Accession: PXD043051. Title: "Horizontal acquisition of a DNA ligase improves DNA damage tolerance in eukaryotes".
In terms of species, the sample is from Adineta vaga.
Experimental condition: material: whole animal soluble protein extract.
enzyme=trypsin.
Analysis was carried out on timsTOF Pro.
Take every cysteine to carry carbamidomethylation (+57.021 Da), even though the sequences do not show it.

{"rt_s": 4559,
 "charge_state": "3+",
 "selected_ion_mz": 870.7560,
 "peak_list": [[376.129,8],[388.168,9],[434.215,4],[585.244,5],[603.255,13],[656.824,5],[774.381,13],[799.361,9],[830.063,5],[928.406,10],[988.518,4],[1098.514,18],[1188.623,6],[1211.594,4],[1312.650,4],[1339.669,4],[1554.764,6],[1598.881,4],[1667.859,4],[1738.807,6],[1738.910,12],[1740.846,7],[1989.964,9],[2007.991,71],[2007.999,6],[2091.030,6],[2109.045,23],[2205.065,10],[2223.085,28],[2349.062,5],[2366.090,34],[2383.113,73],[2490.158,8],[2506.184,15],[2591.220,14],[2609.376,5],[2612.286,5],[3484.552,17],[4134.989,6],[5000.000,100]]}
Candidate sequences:
1. NICNTPNELLETLGIENNHQMR (prob. 99%)
PTMs: only the fixed ones
Elemental formula: C107H176N34O38S2
Calculated monoisotopic mass: 2609.2326 Da
Cleavages seen: 12 of 21
Measured neutral mass: 2609.246 Da
Stretches of unproven order: N1-I2, P6-E8, L10-E11, G14-I15, N17-H19, Q20-R22
Fragment assignments:
* 376.129 = int. CNT
* 388.168 = b3
* 434.215 = y3
* 585.244 = b5-H2O
* 603.255 = b5
* 656.824 = y11++
* 799.361 = y6
* 928.406 = y7
* 1098.514 = y9
* 1211.594 = y10
* 1312.650 = y11
* 1554.764 = y13
* 1667.859 = y14
* 1989.964 = y17-H2O
* 2007.991 = y17
* 2091.030 = y18-H2O
* 2109.045 = y18
* 2205.065 = y19-H2O
* 2223.085 = y19
* 2366.090 = y20-NH3
* 2383.113 = y20